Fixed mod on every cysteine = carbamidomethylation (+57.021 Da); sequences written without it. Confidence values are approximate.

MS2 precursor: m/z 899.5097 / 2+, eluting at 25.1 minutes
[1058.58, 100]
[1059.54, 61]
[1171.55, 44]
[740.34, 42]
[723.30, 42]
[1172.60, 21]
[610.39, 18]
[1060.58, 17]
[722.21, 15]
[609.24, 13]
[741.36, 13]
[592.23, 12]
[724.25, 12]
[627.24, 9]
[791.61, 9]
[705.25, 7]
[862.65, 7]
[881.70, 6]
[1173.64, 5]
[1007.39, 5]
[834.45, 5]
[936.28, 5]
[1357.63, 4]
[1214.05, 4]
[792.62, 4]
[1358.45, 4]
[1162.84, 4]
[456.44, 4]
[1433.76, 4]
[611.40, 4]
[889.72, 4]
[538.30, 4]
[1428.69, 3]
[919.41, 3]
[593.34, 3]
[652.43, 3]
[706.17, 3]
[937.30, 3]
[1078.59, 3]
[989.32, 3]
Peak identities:
ion	m/z
y10	1058.58
y10 isotope	1059.54
y11	1171.55
b8	740.34
b8-NH3	723.30
y11 isotope	1172.60
b7-NH3	610.39
b8-H2O	722.21
b7-H2O	609.24
b8 isotope	741.36
b8-NH3 isotope	724.25
b7	627.24
y7	791.61
b11	1007.39
b10	936.28
y13	1357.63
y7 isotope	792.62
y13 isotope	1358.45
b15	1433.76
b7-NH3 isotope	611.40
y14	1428.69
b10-NH3	919.41
b10 isotope	937.30
Peptide matches:
- AANIASVLPVAPTDIAFK [90%]
Elemental formula: C83H136N20O24
Mass error: +0.7 ppm
Share of listed intensity explained: 82%
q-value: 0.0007
Protein: 60S ribosomal protein L13 (LEL_02602, A0A168ID96)
Neutral mass: 1797.005 Da
Stretches of unproven order: A1-I4, S6-V7, P9-V10, P12-I15, A16-K18

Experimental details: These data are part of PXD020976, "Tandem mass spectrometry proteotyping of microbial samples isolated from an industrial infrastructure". Proteins were proteolysed with trypsin. Measurements were performed with LTQ Orbitrap as the instrument. Fragments were measured at unit resolution, so match them within 0.5 m/z.